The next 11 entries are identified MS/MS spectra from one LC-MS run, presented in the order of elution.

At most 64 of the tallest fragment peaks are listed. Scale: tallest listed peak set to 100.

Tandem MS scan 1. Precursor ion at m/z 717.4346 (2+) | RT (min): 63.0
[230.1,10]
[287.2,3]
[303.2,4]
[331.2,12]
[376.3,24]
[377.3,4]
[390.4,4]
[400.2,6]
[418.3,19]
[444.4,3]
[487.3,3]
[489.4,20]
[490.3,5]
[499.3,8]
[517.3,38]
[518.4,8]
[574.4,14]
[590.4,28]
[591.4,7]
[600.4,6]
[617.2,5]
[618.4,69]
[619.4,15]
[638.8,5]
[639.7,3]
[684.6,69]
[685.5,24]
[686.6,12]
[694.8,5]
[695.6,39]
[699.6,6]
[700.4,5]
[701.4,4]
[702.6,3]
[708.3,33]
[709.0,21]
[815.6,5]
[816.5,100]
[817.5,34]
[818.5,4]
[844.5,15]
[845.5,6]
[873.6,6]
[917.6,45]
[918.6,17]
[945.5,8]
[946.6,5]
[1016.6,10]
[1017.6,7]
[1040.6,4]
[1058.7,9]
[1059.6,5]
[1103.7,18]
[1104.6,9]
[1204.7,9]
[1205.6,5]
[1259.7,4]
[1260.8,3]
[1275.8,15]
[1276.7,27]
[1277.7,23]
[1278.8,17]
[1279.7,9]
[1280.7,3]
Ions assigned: 303.2 is a1 | 331.2 is b1 | 376.3 is y1 | 377.3 is y1 13C | 390.4 is a2 | 400.2 is b2-H2O | 418.3 is b2 | 489.4 is y2 or a3 | 499.3 is b3-H2O | 517.3 is b3 | 518.4 is b3 13C | 590.4 is y3 | 591.4 is y3 13C | 600.4 is b4-H2O | 618.4 is b4 | 619.4 is b4 13C | 708.3 is precursor-H2O++ | 816.5 is y5 | 817.5 is y5 13C | 844.5 is b6 | 845.5 is b6 13C | 917.6 is y6 | 918.6 is y6 13C | 945.5 is b7 | 946.6 is b7 13C | 1016.6 is y7 | 1017.6 is y7 13C | 1040.6 is b8-H2O | 1058.7 is b8 | 1059.6 is b8 13C | 1103.7 is y8 | 1104.6 is y8 13C
Leading candidate: (tmt)-TSVTPETLK(tmt) (confidence 99%)
Modifications: a TMT 6/10/11-plex tag on the N-terminus and a TMT 6/10/11-plex tag on K9; Calculated monoisotopic mass: 1432.8543 Da; Explained intensity: 62%; Protein: Alpha-1,4 glucan phosphorylase (Synpcc7942_0244, Q31RP3)

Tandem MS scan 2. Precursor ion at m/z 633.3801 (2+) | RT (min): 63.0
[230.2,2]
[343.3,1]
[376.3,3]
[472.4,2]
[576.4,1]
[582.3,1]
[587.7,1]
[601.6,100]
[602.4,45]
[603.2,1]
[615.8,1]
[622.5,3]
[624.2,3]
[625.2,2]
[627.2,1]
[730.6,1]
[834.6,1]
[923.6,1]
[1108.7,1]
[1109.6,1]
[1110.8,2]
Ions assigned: 343.3 is b1 | 376.3 is y1 | 576.4 is y3
Leading candidate: (tmt)-LEAM(ox)SIK(tmt) (confidence 90%)
Modifications: a TMT 6/10/11-plex tag on the N-terminus, oxidation on M4 and a TMT 6/10/11-plex tag on K7; Calculated monoisotopic mass: 1264.7467 Da; Explained intensity: 3%; Protein: Small ribosomal subunit protein uS13 (rpsM, Q31L28)

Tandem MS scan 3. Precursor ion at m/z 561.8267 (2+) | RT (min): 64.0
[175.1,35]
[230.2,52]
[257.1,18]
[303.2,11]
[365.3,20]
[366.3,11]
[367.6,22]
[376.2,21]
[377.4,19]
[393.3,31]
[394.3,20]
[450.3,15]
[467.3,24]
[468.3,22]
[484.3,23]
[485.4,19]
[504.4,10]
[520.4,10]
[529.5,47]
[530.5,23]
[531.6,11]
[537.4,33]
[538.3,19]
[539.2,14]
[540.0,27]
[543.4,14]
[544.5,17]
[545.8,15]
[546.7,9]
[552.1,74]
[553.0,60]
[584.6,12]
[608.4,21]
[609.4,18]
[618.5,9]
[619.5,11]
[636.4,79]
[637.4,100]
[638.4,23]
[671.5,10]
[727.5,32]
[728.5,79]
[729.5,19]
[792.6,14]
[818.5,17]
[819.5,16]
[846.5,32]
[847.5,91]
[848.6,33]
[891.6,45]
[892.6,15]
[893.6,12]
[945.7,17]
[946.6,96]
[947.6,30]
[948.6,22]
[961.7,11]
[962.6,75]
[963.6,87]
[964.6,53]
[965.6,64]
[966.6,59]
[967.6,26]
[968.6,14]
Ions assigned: 175.1 is y1 | 303.2 is y3 or a1 | 450.3 is y4 | 537.4 is y5 | 608.4 is y6 | 792.6 is y8 | 891.6 is b7 | 892.6 is b7 13C
Leading candidate: (tmt)-TAIASFAGR (confidence 90%)
Modifications: a TMT 6/10/11-plex tag on the N-terminus; Calculated monoisotopic mass: 1121.6396 Da; Explained intensity: 9%

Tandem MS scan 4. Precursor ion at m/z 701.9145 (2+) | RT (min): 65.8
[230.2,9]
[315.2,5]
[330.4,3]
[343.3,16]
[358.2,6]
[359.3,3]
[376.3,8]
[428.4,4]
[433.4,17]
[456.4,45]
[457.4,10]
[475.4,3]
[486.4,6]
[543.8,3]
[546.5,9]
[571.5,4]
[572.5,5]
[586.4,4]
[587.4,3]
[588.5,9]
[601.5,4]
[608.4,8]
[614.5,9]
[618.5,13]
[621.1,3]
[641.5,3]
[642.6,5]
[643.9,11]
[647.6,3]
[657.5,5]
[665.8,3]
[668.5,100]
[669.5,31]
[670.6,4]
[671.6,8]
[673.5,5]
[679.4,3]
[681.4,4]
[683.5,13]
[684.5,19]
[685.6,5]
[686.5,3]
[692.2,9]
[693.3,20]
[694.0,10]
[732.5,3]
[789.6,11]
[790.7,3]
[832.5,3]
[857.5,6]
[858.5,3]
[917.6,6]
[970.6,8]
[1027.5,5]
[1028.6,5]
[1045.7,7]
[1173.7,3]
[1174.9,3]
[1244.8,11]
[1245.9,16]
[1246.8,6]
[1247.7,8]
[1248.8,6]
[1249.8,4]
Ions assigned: 330.4 is a1 | 358.2 is b1 | 376.3 is y1 | 433.4 is y2 | 486.4 is b2 | 546.5 is y3 | 586.4 is a3 | 614.5 is b3 | 671.6 is b4 | 693.3 is precursor-H2O++ | 732.5 is y4 | 789.6 is y5 | 790.7 is y5 13C | 857.5 is b5 | 858.5 is b5 13C | 917.6 is y6 | 970.6 is b6 | 1027.5 is b7 | 1045.7 is y7
Leading candidate: (tmt)-QQQGWLGK(tmt) (confidence 99%)
Modifications: a TMT 6/10/11-plex tag on the N-terminus and a TMT 6/10/11-plex tag on K8; Calculated monoisotopic mass: 1401.8134 Da; Explained intensity: 24%

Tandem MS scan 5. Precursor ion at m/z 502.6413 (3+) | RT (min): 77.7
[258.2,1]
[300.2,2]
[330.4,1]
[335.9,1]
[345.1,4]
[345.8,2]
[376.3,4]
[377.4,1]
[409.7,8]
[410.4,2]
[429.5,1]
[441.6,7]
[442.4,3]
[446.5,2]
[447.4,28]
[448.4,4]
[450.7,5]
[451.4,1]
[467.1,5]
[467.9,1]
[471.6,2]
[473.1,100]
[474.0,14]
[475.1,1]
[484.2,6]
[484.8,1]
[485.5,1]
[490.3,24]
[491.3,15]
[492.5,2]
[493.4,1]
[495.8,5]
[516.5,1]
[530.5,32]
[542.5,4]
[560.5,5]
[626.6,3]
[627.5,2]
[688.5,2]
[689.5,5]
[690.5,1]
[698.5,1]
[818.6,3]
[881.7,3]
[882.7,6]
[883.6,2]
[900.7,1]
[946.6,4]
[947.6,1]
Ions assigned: 345.1 is y4++ | 409.7 is y5++ or b5++ | 447.4 is y2 | 448.4 is y2 13C | 530.5 is b7++ | 560.5 is y3 | 688.5 is y4 | 689.5 is b4 | 690.5 is b4 13C | 818.6 is b5 | 946.6 is b6 | 947.6 is b6 13C
Leading candidate: (tmt)-AQIFEQLK(tmt)A (confidence 99%)
Modifications: a TMT 6/10/11-plex tag on the N-terminus and a TMT 6/10/11-plex tag on K8; Calculated monoisotopic mass: 1504.9019 Da; Explained intensity: 29%; Protein: Small ribosomal subunit protein bS16 (rpsP, Q31MB7)

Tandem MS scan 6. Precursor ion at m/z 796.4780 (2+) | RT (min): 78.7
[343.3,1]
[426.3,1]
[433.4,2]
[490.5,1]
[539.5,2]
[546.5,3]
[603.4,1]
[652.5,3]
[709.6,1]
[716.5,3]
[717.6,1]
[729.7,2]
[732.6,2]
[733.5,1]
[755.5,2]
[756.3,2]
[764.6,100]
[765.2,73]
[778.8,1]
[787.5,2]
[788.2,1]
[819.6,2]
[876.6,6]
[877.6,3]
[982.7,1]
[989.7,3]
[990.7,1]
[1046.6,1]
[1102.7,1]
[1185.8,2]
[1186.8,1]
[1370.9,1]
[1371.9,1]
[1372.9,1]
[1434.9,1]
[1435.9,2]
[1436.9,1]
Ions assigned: 433.4 is y2 | 546.5 is y3 | 716.5 is b4 | 717.6 is b4 13C | 732.6 is y5 | 733.5 is y5 13C | 876.6 is y7 | 877.6 is y7 13C | 989.7 is y8 | 990.7 is y8 13C
Leading candidate: (tmt)-LM(ox)LLGSGELGK(tmt) (confidence 90%)
Modifications: a TMT 6/10/11-plex tag on the N-terminus, oxidation on M2 and a TMT 6/10/11-plex tag on K11; Calculated monoisotopic mass: 1590.9421 Da; Explained intensity: 11%; Protein: Formate-dependent phosphoribosylglycinamide formyltransferase (purT, Q31QP9)

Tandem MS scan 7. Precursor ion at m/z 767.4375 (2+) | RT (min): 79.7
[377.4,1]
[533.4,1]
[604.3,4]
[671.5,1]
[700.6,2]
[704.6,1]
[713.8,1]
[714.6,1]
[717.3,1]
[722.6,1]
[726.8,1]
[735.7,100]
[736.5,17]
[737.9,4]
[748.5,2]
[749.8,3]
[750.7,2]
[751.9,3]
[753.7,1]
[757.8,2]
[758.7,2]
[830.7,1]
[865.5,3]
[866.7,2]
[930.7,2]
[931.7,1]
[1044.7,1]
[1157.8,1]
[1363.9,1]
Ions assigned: 604.3 is y5 | 930.7 is b6 | 931.7 is b6 13C
Leading candidate: (tmt)-M(ox)LTLLLPATC(cam)R (confidence 90%)
Modifications: a TMT 6/10/11-plex tag on the N-terminus, oxidation on M1 and carbamidomethylation on C10; Calculated monoisotopic mass: 1532.8621 Da; Explained intensity: 4%; Protein: Mov34/MPN/PAD-1 (Synpcc7942_0159, Q31RX8)

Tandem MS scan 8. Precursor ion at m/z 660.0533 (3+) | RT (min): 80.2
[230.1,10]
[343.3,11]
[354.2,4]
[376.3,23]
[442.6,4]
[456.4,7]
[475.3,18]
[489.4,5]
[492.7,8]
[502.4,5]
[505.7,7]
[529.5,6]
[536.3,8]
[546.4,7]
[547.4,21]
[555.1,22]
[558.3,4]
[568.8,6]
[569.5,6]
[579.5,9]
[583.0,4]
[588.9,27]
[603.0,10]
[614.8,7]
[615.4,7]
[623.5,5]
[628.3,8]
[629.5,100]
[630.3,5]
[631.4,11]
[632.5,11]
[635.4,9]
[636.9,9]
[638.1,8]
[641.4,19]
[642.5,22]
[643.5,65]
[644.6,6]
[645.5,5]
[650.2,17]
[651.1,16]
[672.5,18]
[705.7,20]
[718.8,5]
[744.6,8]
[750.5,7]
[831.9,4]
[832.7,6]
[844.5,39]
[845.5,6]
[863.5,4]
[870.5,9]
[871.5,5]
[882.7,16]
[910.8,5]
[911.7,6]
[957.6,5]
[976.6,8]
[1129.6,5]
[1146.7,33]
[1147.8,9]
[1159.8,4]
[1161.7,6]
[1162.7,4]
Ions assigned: 376.3 is y1 | 536.3 is y2 | 558.3 is y7++ | 579.5 is b5++ | 635.4 is y3 | 672.5 is b7++ | 863.5 is b3
Leading candidate: (tmt)-K(tmt)YLFFADVC(cam)K(tmt) (confidence 90%)
Modifications: a TMT 6/10/11-plex tag on the N-terminus, a TMT 6/10/11-plex tag on K1, carbamidomethylation on C9 and a TMT 6/10/11-plex tag on K10; Calculated monoisotopic mass: 1977.1366 Da; Explained intensity: 9%; Protein: Rubrerythrin (Synpcc7942_1649, Q31MP0)

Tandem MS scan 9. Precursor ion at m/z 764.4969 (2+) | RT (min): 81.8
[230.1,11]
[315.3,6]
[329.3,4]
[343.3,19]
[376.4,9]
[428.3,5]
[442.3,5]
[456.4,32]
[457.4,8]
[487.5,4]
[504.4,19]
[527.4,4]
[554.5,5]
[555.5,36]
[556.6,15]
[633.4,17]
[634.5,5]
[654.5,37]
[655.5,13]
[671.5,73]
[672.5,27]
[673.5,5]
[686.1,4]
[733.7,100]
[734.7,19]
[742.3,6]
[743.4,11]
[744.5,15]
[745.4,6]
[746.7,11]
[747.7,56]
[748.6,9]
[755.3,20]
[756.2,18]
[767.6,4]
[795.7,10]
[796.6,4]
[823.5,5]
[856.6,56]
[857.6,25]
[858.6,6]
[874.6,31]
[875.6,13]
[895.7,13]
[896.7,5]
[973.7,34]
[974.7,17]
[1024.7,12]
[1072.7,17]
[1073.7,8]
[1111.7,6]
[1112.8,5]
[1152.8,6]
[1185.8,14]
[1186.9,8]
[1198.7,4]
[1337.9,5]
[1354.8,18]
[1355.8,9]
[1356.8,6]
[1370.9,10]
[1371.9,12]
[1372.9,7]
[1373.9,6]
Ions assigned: 315.3 is a1 | 343.3 is b1 | 376.4 is y1 | 428.3 is a2 | 456.4 is b2 | 457.4 is b2 13C | 504.4 is y2 | 527.4 is a3 | 555.5 is b3 | 556.6 is b3 13C | 633.4 is y3 | 634.5 is y3 13C | 654.5 is b4 | 655.5 is b4 13C | 743.4 is y4-H2O | 744.5 is y4-NH3 | 745.4 is y4-NH3 13C | 767.6 is b5 | 874.6 is y5 | 875.6 is y5 13C | 895.7 is b6 | 896.7 is b6 13C | 973.7 is y6 | 974.7 is y6 13C | 1024.7 is b7 | 1072.7 is y7 | 1073.7 is y7 13C | 1152.8 is b8 | 1185.8 is y8 | 1186.9 is y8 13C
Leading candidate: (tmt)-LLVVLQEQK(tmt) (confidence 99%)
Modifications: a TMT 6/10/11-plex tag on the N-terminus and a TMT 6/10/11-plex tag on K9; Calculated monoisotopic mass: 1526.9802 Da; Explained intensity: 43%

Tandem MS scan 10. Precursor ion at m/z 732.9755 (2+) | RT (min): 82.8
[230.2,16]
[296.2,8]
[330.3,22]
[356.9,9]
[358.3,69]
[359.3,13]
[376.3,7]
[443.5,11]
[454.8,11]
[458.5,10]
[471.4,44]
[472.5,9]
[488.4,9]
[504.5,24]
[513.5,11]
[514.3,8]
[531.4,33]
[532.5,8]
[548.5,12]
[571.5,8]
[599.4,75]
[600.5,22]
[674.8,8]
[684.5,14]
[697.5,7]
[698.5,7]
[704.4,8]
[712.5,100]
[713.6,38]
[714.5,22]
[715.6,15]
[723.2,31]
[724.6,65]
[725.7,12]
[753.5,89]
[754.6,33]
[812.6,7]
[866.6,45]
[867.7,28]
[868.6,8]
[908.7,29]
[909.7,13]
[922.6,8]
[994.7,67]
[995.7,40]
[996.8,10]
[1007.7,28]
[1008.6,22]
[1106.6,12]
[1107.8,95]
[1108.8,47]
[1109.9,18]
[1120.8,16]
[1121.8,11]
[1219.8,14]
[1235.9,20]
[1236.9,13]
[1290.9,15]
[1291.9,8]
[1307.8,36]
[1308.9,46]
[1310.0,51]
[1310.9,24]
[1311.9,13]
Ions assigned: 330.3 is a1 | 358.3 is b1 | 359.3 is b1 13C | 443.5 is a2 | 458.5 is y4 | 471.4 is b2 | 472.5 is b2 13C | 571.5 is a3 | 599.4 is b3 | 600.5 is b3 13C | 684.5 is a4 | 712.5 is b4 | 713.6 is b4 13C | 753.5 is y7 | 754.6 is y7 13C | 866.6 is y8 | 867.7 is y8 13C | 908.7 is b6 | 909.7 is b6 13C | 994.7 is y9 | 995.7 is y9 13C | 1007.7 is b7 | 1008.6 is b7 13C | 1107.8 is y10 | 1108.8 is y10 13C | 1120.8 is b8 | 1121.8 is b8 13C | 1219.8 is b9 | 1290.9 is b10 | 1291.9 is b10 13C
Leading candidate: (tmt)-QLQLPVVLVAR (confidence 99%)
Modifications: a TMT 6/10/11-plex tag on the N-terminus; Calculated monoisotopic mass: 1463.9391 Da; Explained intensity: 63%; Protein: ATP-dependent dethiobiotin synthetase BioD (bioD, Q31SA7)

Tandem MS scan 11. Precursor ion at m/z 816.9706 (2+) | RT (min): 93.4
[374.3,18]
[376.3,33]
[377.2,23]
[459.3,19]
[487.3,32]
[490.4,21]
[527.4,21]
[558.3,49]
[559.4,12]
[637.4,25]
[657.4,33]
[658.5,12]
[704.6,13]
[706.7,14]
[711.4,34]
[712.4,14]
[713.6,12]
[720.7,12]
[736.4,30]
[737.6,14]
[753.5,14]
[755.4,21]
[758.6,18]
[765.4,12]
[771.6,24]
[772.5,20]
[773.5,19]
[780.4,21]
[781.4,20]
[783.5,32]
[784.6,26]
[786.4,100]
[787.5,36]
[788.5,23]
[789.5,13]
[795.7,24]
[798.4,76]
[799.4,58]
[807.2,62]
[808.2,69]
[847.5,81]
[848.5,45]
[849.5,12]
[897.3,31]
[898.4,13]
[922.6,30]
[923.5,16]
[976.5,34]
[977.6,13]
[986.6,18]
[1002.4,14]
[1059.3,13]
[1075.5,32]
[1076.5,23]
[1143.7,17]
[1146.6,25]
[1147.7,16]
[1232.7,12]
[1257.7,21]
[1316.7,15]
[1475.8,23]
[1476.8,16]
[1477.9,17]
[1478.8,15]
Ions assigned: 374.3 is b2 | 459.3 is a3 | 487.3 is b3 | 558.3 is b4 | 559.4 is b4 13C | 657.4 is b5 | 658.5 is b5 13C | 786.4 is b6 | 787.5 is b6 13C | 808.2 is precursor-H2O++ | 847.5 is y7 | 848.5 is y7 13C | 976.5 is y8 | 977.6 is y8 13C | 1075.5 is y9 | 1076.5 is y9 13C | 1146.6 is y10 | 1147.7 is y10 13C | 1232.7 is b10 | 1316.7 is y12
Leading candidate: (tmt)-SGLAVEPFMAILR (confidence 99%)
Modifications: a TMT 6/10/11-plex tag on the N-terminus; Calculated monoisotopic mass: 1631.9272 Da; Explained intensity: 40%

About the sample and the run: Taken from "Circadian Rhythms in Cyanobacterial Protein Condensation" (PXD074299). Source species: Synechococcus elongatus PCC 7942 = FACHB-805. Recorded for this sample: strain: PCC 7942; time: dusk; extract: insoluble pellet fraction. Peptides were produced with trypsin as the protease. Setup: Orbitrap Fusion Lumos, CID. Fragment m/z values are accurate only to about 0.5.